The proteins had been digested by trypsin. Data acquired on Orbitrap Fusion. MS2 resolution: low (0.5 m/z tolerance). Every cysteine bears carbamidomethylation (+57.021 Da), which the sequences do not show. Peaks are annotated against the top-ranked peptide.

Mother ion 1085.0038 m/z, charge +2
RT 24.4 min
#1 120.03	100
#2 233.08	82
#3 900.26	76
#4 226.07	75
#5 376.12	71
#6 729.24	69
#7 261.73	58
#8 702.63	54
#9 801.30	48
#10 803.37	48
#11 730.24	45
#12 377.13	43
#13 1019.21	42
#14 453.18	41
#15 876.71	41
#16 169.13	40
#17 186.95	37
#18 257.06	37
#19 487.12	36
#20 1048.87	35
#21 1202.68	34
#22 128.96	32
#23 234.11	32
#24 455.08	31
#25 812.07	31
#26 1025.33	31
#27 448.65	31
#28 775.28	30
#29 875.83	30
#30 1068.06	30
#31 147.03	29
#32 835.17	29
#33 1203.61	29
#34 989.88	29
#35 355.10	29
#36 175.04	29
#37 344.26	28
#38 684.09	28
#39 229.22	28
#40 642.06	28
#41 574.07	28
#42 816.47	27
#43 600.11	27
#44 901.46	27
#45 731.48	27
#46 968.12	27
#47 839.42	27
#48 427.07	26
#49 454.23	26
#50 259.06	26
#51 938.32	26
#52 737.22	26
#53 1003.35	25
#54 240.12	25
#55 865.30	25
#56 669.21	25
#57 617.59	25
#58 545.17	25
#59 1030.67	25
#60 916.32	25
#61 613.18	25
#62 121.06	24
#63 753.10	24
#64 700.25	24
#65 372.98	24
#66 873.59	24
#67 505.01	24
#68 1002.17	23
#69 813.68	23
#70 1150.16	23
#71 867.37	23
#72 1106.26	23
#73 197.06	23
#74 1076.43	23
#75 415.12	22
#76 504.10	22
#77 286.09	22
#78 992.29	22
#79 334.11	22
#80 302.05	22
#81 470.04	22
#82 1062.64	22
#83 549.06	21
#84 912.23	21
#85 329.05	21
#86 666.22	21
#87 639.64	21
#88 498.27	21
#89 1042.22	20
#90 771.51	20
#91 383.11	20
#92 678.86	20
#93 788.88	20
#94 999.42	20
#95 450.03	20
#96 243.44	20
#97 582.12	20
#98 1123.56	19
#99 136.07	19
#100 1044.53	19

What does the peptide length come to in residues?
A total of 17 residues.

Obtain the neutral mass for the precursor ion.
Applying (m/z − 1.00728) × 2 yields 2167.993 Da.

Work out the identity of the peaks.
{"y1-H2O": 128.96, "Imm-Y": 136.07, "y1": 147.03, "y2-H2O": 257.06, "y3": 376.12, "b4": 487.12, "y4": 504.10, "b5": 574.07, "y6": 803.37, "b7": 865.30, "y15++": 968.12}

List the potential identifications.
FSHDSQYQEFPWLQTQK 99%

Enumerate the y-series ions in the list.
y1, y3, y4, y6 and y15.

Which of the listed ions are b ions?
b4, b5 and b7.

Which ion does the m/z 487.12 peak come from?
The peak at m/z 487.12 belongs to b4, i.e. the first 4 residues (FSHD), charge 1+.

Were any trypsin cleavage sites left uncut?
Zero.